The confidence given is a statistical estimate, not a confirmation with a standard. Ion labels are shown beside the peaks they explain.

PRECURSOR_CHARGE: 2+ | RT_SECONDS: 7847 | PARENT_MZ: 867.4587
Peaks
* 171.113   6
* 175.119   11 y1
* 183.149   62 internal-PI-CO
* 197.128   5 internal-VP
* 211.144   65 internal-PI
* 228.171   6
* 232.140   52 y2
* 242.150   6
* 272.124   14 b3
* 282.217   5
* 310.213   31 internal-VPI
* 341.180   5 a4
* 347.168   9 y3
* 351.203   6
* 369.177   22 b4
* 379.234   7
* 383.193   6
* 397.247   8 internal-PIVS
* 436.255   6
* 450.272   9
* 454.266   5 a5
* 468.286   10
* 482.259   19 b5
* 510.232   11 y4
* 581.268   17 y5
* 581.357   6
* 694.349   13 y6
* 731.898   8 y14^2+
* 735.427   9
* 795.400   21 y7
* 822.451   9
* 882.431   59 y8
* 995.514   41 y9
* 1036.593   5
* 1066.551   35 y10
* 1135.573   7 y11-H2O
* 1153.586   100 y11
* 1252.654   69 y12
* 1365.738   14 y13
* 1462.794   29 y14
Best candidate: GDVPIVSALSTLAYDGR
Confidence: high
Elemental formula: C76H124N20O26
Monoisotopic mass: 1732.8996 Da
Bonds covered: 14 of 16
Protein match: Peptidoglycan-binding protein, putative (SPO3617, Q5LME6)
Organism: Ruegeria pomeroyi
Order taken from the database: G1-V3

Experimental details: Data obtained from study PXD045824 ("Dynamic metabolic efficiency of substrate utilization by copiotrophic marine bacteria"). Organisms in this study: Alteromonas macleodii and Ruegeria pomeroyi DSS-3. Sample details: strain: DSS-3; material: cells; medium: acetate. Digestion protease: trypsin. The instrument in this experiment was Orbitrap Fusion.